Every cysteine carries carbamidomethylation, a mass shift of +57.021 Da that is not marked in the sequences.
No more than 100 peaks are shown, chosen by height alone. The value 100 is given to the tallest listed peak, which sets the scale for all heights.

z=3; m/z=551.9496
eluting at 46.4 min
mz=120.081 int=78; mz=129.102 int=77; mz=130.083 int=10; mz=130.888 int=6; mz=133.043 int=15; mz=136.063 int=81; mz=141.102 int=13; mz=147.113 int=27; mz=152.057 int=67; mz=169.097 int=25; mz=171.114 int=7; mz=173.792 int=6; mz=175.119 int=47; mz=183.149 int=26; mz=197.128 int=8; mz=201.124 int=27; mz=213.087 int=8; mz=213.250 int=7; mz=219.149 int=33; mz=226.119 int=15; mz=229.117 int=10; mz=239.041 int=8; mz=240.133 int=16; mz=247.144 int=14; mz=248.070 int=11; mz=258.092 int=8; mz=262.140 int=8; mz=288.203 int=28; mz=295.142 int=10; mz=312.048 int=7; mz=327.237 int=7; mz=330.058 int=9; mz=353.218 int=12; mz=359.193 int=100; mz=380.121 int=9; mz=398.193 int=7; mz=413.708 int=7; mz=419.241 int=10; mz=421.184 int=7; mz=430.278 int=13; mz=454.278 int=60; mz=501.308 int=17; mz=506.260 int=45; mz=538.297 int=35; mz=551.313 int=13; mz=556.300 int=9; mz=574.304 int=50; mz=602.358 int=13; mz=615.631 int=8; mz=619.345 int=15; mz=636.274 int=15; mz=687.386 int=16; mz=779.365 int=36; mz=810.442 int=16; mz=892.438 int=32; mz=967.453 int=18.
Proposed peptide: KVVSCLSTCIFPDK
How sure: 0.99
PTMs: only the fixed ones
Formula: C72H120N18O22S2
Matched intensity: 36%
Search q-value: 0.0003
Protein's organism: Homo sapiens
Explained peaks: 359.193: y3, 120.081: Imm-F, 129.102: y1-H2O, 574.304: b5, 506.260: y4, 147.113: y1, 967.453: y8, 687.386: b6, 619.345: y5, 133.043: Imm-C(cam), 262.140: y2, 327.237: b3

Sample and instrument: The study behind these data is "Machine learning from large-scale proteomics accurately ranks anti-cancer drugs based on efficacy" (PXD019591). Organism(s): Homo sapiens. Conditions of this sample: material: cancer cell line. The enzyme used for digestion was trypsin. The mass spectrometer was Q Exactive Plus.